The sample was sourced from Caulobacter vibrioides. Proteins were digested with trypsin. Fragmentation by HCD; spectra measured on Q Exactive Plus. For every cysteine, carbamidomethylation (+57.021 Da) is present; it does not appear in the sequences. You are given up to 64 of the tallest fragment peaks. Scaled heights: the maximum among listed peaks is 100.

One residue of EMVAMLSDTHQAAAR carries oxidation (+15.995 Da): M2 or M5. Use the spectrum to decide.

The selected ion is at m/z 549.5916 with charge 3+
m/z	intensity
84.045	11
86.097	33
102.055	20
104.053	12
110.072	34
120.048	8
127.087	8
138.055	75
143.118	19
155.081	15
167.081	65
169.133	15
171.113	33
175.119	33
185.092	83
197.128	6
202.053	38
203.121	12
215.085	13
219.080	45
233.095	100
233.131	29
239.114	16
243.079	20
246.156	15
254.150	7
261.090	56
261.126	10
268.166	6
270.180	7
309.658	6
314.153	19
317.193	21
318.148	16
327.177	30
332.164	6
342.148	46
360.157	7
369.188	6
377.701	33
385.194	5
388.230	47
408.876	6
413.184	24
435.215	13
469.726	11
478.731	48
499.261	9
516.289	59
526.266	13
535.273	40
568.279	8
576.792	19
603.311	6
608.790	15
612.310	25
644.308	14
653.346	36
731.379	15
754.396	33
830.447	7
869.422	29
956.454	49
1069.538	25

The modified residue is M5: EMVAM(ox)LSDTHQAAAR. b2 at 261.090, y11++ at 608.790 and y12++ at 644.308 can be explained by M5 but not by M2.

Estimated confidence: very strong
Marked peaks: 84.045 = Imm-E-H2O; 86.097 = Imm-L/I; 102.055 = a1; 104.053 = Imm-M; 110.072 = Imm-H; 143.118 = internal VA-CO; 171.113 = internal VA; 175.119 = y1; 219.080 = internal AM(ox); 233.095 = a2; 233.131 = internal M(ox)L-CO; 239.114 = internal TH; 243.079 = b2-H2O; 246.156 = y2; 261.090 = b2; 261.126 = internal M(ox)L; 317.193 = y3; 318.148 = internal VAM(ox); 327.177 = y6++; 332.164 = a3; 342.148 = b3-H2O; 360.157 = b3; 369.188 = y7-NH3++; 377.701 = y7++; 388.230 = y4; 413.184 = b4-H2O; 435.215 = y8++; 469.726 = y9-H2O++; 478.731 = y9++; 499.261 = y5-NH3; 516.289 = y5; 526.266 = y10-H2O++; 535.273 = y10++; 576.792 = y11-CH4SO++; 608.790 = y11++; 612.310 = y12-CH4SO++; 644.308 = y12++; 653.346 = y6; 754.396 = y7; 869.422 = y8; 956.454 = y9; 1069.538 = y10